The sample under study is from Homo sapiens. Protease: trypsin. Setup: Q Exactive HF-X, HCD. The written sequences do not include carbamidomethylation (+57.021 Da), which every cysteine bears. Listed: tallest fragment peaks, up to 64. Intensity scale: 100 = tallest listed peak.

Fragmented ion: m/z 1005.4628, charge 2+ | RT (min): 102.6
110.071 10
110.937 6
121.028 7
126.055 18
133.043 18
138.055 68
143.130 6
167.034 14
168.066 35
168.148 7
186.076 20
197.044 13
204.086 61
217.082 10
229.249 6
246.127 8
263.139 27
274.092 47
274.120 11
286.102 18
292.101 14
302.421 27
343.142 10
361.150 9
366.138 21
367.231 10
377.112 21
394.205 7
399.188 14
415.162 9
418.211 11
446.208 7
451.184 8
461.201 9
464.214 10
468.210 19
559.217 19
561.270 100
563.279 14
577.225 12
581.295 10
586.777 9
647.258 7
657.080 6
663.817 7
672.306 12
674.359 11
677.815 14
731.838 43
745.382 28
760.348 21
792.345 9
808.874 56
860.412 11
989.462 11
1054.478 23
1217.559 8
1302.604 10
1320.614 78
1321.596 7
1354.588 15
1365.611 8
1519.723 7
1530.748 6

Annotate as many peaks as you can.
| m/z | ion |
|---|---|
| 464.214 | y4 |
| 561.270 | y5 +P |
| 674.359 | y6 +I |
| 745.382 | y7 +A |
| 860.412 | y8 +N[Deamidated] |
| 989.462 | y9 +E |
| 1320.614 | y12 +PSF |
| 217.082 | b2 +TD |
| 377.112 | b3 +C |
| 577.225 | b5 +LS |
| 446.208 | y4-H2O |
| 1302.604 | y12-H2O |
| 559.217 | b5-H2O |
| 672.306 | b6-H2O |
| 415.162 | internal PMGE |
| 461.201 | internal PSFE |
| 133.043 | Imm-C(cam) |

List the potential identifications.
- TDCLSLPSFEN[Deamidated]AIPMGEK, 99%

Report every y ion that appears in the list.
y4, y5, y6, y7, y8, y9 and y12.

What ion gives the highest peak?
m/z 561.270 is assigned as y5, that is, the last 5 residues (PMGEK), charge 1+.

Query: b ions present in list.
b2, b3 and b5.

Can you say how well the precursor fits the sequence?
Expected m/z 1005.4634; deviation -0.6 ppm.